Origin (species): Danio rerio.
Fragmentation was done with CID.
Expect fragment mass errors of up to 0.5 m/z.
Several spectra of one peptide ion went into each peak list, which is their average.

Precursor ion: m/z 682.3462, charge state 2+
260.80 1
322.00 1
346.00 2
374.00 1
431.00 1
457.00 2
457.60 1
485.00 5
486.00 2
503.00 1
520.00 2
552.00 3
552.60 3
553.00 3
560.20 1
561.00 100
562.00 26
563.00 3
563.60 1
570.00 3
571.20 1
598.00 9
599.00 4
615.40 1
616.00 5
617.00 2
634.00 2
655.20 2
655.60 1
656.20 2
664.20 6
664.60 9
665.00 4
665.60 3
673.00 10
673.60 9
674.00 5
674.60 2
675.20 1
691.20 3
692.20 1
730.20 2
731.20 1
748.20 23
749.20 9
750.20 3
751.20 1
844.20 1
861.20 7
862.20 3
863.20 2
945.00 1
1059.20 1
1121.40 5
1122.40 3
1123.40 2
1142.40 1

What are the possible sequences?
EIPYIGGNTNTGK, confident, 99%

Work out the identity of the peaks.
691.20 [y7] | 748.20 [y8] | 861.20 [y9] | 1121.40 [y11] | 561.00 [y11++] | 485.00 [b4-H2O] | 598.00 [b5-H2O] | 655.20 [b6-H2O] | 486.00 [b4-H2O M+1] | 599.00 [b5-H2O M+1] | 692.20 [y7 M+1] | 749.20 [y8 M+1] | 862.20 [y9 M+1] | 1122.40 [y11 M+1]

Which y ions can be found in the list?
y7, y8, y9 and y11.